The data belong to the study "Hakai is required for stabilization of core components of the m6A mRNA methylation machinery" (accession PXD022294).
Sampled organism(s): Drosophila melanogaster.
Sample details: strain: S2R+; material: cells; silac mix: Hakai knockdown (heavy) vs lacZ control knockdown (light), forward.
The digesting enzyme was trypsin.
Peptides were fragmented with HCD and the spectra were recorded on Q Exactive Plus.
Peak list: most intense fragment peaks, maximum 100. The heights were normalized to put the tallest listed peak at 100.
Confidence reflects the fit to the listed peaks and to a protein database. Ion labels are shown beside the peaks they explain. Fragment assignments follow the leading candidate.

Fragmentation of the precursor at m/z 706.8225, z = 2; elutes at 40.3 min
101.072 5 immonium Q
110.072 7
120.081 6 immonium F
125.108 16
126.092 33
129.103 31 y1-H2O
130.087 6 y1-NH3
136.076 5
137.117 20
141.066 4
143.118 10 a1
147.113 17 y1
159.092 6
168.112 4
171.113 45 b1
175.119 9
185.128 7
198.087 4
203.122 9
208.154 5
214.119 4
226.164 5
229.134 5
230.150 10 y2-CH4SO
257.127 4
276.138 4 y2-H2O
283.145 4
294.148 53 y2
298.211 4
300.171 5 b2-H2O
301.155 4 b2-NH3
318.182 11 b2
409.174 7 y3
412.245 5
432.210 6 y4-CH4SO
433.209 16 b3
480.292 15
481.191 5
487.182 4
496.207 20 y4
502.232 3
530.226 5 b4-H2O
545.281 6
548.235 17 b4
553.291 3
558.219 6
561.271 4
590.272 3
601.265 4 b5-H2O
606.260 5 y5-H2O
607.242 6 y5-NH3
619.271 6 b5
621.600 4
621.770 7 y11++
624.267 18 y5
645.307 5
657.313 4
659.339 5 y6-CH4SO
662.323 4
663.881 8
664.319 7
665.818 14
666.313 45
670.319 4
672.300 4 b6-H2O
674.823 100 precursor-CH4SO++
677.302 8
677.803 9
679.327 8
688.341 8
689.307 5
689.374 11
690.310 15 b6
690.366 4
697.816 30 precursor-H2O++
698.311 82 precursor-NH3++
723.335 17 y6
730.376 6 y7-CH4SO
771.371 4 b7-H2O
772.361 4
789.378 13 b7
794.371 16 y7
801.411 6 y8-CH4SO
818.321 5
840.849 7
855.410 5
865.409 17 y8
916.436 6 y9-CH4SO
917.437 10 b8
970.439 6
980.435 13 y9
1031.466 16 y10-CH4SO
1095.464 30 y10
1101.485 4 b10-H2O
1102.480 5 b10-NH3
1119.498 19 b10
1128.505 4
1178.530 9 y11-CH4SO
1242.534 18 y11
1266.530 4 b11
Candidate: (ac)-KFDDAAVQSDM(ox)K - fairly high, 90%
Molecular formula: C59H93N15O23S; Error: +1.1 ppm; Protein: Heat shock 70 kDa protein cognate 4 (Hsc70-4, P11147)